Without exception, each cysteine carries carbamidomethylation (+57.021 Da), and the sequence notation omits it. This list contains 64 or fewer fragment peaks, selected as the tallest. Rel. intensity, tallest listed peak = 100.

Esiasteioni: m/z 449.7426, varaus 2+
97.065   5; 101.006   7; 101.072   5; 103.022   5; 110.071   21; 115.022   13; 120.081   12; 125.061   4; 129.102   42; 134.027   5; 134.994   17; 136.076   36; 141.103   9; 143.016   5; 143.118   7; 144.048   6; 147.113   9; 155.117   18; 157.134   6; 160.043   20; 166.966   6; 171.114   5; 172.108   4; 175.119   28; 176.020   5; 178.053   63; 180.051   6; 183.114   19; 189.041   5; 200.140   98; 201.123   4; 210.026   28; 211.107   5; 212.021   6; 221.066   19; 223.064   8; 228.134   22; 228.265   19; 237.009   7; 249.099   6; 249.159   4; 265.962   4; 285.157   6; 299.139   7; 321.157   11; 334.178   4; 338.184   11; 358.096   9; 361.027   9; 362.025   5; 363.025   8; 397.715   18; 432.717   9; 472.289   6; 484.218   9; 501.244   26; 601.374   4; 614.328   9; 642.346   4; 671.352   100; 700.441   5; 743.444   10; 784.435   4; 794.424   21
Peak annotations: 136.076 imm(Y), 175.119 y1+, 200.140 a2+, 211.107 b2-NH3+, 228.134 b2+, 285.157 b3+, 321.157 y2-NH3+, 334.178 internal GIY, 338.184 y2+, 484.218 y3-NH3+, 501.244 y3+, 614.328 y4+, 671.352 y5+, 784.435 y6+
Top hit: NLGIYYR
Estimated confidence: confident, 99%
Mods: none
Elemental formula: C42H63N11O11
Monoisotopic mass: 897.4709 Da
Precursor error: -0.2 ppm
Explained intensity: 40%
Bond coverage: 6 of 6
Precursor neutral mass: 897.471 Da

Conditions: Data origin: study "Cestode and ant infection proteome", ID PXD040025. The sample analysed here came from Temnothorax nylanderi. The digestion used trypsin. Fragmentation by HCD; spectra measured on Q Exactive HF.